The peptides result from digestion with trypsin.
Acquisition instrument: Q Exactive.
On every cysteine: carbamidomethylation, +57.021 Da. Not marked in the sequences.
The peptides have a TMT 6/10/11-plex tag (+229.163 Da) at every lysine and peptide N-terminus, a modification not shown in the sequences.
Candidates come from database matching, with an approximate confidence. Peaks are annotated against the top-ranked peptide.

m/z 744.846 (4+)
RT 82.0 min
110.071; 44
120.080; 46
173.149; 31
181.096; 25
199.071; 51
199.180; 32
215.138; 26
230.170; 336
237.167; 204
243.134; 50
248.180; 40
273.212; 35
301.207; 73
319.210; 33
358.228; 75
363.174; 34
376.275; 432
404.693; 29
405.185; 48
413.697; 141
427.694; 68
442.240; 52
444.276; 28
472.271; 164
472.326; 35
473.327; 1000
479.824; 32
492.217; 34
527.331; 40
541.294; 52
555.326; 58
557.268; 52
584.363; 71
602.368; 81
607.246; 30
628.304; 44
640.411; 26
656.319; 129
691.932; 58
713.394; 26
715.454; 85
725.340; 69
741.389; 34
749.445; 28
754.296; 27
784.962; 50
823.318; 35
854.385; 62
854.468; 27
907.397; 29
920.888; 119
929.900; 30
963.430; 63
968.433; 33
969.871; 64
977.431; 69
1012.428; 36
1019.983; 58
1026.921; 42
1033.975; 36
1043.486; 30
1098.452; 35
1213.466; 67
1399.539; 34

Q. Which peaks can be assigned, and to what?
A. {"y1 +K": 376.275, "y2 +P": 473.327, "y2^2+": 237.167, "y3 +E": 602.368, "y4 +L": 715.454, "y10^2+": 691.932, "b1 +A": 301.207, "b2 +G": 358.228, "b3 +N": 472.271, "b5 +S(ph)D": 754.296, "y3-H2O": 584.363, "b4-H3PO4": 541.294, "b5-H3PO4": 656.319, "b6-H3PO4": 823.318, "a1": 273.212, "a3": 444.276, "internal-EL-CO": 215.138, "internal-EL": 243.134, "internal-GRVE": 442.240, "intact tag": 230.170}

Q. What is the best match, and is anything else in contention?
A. AGNS(ph)DS(ph)EEDDANGRVELILEPK
Confidence: 99%

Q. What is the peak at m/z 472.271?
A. It is b3 at m/z 472.271: the first 3 residues (AGN), charge 1+.

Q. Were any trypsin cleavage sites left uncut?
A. No cut occurred after R14, so the count is 1.

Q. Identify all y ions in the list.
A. y1, y2, y3, y4 and y10.